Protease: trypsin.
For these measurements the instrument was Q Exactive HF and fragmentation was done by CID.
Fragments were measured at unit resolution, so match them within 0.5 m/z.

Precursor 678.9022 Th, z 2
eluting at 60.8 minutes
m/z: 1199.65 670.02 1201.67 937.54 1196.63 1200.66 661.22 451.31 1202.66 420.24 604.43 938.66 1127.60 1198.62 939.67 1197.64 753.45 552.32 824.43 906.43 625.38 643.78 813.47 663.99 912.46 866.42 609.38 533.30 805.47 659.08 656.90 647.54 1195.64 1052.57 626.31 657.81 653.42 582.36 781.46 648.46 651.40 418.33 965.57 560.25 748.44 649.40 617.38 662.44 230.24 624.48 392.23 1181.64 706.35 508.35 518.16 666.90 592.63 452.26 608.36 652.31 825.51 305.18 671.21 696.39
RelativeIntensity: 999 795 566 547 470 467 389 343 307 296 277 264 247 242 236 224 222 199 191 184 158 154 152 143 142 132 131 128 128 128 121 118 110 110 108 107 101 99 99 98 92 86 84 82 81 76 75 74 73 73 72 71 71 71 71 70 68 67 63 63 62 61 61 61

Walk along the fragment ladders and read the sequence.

The 2+ precursor at m/z 678.9022 corresponds to a neutral mass of 1355.790 Da.

The y series goes from the C-terminus, and its starting value is water plus a proton (19.018):
y1 451.31: +432.29 = K(+304.21)
y2 552.32: +101.01 = T
y3 609.38: +57.06 = G
y4 696.39: +87.01 = S
y5 753.45: +57.06 = G
y6 824.43: +70.98 = A
y7 937.54: +113.11 = L/I
Intact peptide (MH+) less the final y ion: 419.26 = D with the terminal +304.21

Take a proton (1.007) as the start and read the b series from the N-terminus:
b1 420.24: +419.23 = D with the terminal +304.21
b2 533.30: +113.06 = L/I
b3 604.43: +71.13 = A
b4 661.22: +56.79 = G
b5 748.44: +87.22 = S
b6 805.47: +57.03 = G
b7 906.43: +100.96 = T
Delta (MH+ - H2O - last b): 432.36 = K(+304.21)

[TMTpro]-DLAGSGTK[TMTpro], calculated mass 1355.791 Da, is the peptide that was matched. These steps cannot tell L from I.

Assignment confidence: 0.99
Marked peaks: 392.23 is a1 | 420.24 is b1 | 451.31 is y1 | 452.26 is y1 iso1 | 533.30 is b2 | 552.32 is y2 | 604.43 is b3 | 609.38 is y3 | 661.22 is b4 | 670.02 is precursor-H2O^2 | 696.39 is y4 | 748.44 is b5 | 753.45 is y5 | 805.47 is b6 | 824.43 is y6 | 825.51 is y6 iso1 | 906.43 is b7 | 937.54 is y7 | 938.66 is y7 iso1